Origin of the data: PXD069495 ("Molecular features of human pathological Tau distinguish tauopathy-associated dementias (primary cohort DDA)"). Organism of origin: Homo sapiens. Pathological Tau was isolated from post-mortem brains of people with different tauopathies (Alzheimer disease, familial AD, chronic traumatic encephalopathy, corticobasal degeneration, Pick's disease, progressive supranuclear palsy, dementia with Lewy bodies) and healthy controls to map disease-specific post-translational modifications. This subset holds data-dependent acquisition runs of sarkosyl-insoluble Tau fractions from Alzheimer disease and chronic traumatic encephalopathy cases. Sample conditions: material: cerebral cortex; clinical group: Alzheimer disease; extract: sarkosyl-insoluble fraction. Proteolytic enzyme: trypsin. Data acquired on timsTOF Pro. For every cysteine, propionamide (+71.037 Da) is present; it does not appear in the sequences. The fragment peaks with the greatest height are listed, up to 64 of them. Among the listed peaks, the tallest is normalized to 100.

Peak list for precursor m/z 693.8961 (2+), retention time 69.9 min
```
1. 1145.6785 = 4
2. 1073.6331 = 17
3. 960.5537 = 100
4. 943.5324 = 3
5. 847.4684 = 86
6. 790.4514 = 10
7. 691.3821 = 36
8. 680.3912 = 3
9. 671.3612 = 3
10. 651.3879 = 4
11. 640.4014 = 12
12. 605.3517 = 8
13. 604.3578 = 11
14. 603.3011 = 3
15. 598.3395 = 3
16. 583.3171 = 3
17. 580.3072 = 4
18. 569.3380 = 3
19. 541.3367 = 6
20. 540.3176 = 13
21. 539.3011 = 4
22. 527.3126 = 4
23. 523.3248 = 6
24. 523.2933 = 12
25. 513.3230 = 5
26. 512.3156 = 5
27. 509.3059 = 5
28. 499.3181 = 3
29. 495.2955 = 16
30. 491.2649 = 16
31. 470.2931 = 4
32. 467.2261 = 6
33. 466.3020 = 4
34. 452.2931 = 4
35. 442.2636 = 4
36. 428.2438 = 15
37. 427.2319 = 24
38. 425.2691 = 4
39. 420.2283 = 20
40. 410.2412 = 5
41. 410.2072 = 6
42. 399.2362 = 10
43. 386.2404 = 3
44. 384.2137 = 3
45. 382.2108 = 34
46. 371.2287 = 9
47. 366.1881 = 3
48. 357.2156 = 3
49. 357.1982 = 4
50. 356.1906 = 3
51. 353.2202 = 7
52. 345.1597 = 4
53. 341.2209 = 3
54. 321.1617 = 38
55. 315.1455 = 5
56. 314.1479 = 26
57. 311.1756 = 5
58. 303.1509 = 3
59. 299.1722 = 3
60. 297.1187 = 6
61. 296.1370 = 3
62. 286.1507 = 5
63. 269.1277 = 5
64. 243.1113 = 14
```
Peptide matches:
1. GANAILGVSLAVCK	99%
Modified residues: only the fixed ones | Elemental formula: C60H107N17O18S | Monoisotopic mass: 1385.7701 Da | Mass error: +5.5 ppm | Bonds covered: 10 of 13 | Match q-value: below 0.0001 | Neutral mass: 1385.778 Da | Cleavage: one end was not made by the enzyme
Annotation: b3 at 243.1113 | a4 at 286.1507 | b4-H2O at 296.1370 | b4-NH3 at 297.1187 | int. NAI at 299.1722 | y2-H2O at 303.1509 | b4 at 314.1479 | y2 at 321.1617 | int. AVC at 345.1597 | int. LGVS at 357.2156 | int. VSLA at 371.2287 | a5 at 399.2362 | b5-NH3 at 410.2072 | y3 at 420.2283 | b5 at 427.2319 | y4 at 491.2649 | b6-NH3 at 523.2933 | b6 at 540.3176 | b7-NH3 at 580.3072 | y5 at 604.3578 | y6 at 691.3821 | y7 at 790.4514 | y8 at 847.4684 | y9-NH3 at 943.5324 | y9 at 960.5537 | y10 at 1073.6331